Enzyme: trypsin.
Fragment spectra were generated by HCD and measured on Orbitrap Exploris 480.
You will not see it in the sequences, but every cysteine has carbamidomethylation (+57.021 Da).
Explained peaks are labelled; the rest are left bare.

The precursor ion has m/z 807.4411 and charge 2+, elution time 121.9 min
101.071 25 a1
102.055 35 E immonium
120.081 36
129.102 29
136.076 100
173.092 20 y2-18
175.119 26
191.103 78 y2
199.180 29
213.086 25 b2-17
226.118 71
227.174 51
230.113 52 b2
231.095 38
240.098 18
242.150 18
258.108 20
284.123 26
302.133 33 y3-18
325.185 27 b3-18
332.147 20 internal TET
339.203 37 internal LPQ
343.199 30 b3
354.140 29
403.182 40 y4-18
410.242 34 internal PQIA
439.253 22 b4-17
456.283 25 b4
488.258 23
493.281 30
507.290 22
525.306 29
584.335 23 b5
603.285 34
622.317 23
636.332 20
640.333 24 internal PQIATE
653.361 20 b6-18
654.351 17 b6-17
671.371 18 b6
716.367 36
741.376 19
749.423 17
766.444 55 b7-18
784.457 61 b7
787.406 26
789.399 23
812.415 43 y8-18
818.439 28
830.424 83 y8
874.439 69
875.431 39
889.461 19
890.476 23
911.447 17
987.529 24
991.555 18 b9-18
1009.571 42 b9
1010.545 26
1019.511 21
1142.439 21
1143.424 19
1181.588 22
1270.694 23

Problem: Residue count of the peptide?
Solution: It contains 15 residues.

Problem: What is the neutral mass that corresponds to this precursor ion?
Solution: It is 1612.868 Da, since (m/z − 1.00728) × 2 gives that value.

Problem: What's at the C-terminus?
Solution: A (alanine).

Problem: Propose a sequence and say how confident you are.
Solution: {"QTLLQSLPQIATETA": "99%"}
Further peaks fit a co-eluting peptide: AKEITAIELTEAYISAIDAANGR, charge 3, m/z 807.42; its peaks: y1 175.119, y5 488.258, y6 603.285, y7 716.367, y8 787.406, y9 874.439, y10 987.529, b12 1270.694